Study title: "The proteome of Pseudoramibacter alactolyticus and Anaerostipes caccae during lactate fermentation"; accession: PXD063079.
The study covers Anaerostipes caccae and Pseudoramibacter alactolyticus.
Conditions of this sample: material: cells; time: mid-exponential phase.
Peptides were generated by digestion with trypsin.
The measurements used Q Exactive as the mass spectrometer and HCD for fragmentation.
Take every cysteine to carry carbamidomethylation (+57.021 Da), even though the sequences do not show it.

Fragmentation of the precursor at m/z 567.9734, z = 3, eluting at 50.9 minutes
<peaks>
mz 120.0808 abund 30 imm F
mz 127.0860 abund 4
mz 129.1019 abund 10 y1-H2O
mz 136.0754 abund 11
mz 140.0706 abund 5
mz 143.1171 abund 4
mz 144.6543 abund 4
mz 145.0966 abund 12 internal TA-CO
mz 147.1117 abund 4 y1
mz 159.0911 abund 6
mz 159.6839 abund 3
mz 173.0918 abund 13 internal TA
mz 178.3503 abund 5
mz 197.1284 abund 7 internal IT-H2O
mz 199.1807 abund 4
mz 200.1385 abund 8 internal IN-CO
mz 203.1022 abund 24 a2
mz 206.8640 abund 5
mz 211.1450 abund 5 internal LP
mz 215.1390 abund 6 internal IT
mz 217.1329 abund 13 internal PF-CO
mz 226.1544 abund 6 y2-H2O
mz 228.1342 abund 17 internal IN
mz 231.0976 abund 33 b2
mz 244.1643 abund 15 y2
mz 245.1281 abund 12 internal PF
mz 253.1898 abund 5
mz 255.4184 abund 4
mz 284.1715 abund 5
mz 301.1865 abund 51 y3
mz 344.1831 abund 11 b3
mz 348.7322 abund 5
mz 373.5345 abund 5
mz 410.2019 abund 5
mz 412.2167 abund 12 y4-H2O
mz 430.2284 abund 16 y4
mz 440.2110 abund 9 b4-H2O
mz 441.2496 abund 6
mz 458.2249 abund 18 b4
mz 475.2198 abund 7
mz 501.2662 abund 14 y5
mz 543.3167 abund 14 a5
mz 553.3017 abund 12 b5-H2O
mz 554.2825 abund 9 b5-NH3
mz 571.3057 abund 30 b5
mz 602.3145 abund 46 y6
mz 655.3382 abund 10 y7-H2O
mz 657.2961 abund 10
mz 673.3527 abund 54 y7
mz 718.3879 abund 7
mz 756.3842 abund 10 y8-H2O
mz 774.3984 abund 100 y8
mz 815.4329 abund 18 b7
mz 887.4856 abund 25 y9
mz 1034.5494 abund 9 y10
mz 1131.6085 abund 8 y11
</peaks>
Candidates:
1. TEINLPFITATAEGPK 0.99
Formula: C77H124N18O25; Theoretical neutral mass: 1700.8985 Da; Bonds covered: 14 of 15; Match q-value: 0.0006; Protein: Chaperone protein DnaK (dnaK, E6MK02); Protein positions: 251-266; Protein's organism: Pseudoramibacter alactolyticus; Measured neutral mass: 1700.898 Da; Order not fixed by the main ion series: T1-E2